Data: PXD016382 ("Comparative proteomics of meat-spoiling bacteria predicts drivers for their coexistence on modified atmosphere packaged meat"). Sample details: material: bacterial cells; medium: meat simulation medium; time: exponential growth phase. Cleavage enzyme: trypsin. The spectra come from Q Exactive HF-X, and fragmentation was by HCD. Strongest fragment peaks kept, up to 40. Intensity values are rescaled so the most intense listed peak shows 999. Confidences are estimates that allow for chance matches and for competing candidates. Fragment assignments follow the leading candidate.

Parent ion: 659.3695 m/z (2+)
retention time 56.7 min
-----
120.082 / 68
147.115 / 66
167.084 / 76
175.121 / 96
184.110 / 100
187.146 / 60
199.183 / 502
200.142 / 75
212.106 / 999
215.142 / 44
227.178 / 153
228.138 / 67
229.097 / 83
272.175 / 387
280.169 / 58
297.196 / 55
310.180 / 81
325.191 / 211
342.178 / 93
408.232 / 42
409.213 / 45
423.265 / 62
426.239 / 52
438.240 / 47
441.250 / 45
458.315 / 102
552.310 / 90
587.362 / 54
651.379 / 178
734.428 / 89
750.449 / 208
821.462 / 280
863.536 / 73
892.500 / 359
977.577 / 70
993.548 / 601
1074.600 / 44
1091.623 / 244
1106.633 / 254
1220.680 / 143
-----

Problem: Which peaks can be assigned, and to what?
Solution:
120.082: F immonium
175.121: y1
184.110: a2
187.146: internal-IT-28
199.183: internal-IL-28
200.142: internal-NI-28
212.106: b2
215.142: internal-IT
227.178: internal-IL
228.138: internal-NI
297.196: a3
325.191: b3
408.232: b4-18
409.213: b4-17
426.239: b4
438.240: y8-17^2+
458.315: y4
587.362: y5
734.428: y6
821.462: y7
892.500: y8
993.548: y9
1106.633: y10
1220.680: y11

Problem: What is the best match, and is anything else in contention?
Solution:
  PNITASFEGILR	0.99

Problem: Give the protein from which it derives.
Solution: Uncharacterized protein (RAK27_17335, A0AAW9K3Q7, Carnobacterium maltaromaticum), residues 2 to 13.